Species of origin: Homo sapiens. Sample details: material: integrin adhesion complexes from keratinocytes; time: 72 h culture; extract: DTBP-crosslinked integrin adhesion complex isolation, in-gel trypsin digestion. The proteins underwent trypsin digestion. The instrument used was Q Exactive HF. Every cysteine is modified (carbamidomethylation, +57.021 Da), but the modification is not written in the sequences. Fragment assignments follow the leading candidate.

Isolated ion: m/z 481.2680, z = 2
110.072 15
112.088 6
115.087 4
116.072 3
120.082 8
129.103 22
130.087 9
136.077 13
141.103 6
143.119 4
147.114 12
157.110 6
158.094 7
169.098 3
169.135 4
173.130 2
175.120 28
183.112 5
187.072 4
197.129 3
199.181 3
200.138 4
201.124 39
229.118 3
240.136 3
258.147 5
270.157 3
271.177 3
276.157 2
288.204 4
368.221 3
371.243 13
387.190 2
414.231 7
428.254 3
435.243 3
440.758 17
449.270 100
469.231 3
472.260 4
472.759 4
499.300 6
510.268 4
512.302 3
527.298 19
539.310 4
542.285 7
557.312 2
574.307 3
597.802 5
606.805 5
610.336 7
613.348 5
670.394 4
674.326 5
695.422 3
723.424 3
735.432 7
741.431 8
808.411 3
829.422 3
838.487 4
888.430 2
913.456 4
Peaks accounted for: 175.120 [y1], 288.204 [y2], 435.243 [y3], 527.298 [b5], 674.326 [b6], 157.110 [y1-H2O], 158.094 [y1-NH3], 271.177 [y2-NH3], 371.243 [y3-CH4SO], 670.394 [y6-CH4SO], 741.431 [y7-CH4SO], 510.268 [b5-NH3], 610.336 [b6-CH4SO], 723.424 [b7-CH4SO], 499.300 [a5], 449.270 [p-CH4SO++], 472.260 [p-H2O++], 472.759 [p-NH3++], 112.088 [imm R-NH3]
Putative peptide: RAIADM[Oxidation]LR
Chance of being right: 90%
Could also be: -
Elemental formula: C39H72N14O12S
Monoisotopic mass: 960.5175 Da
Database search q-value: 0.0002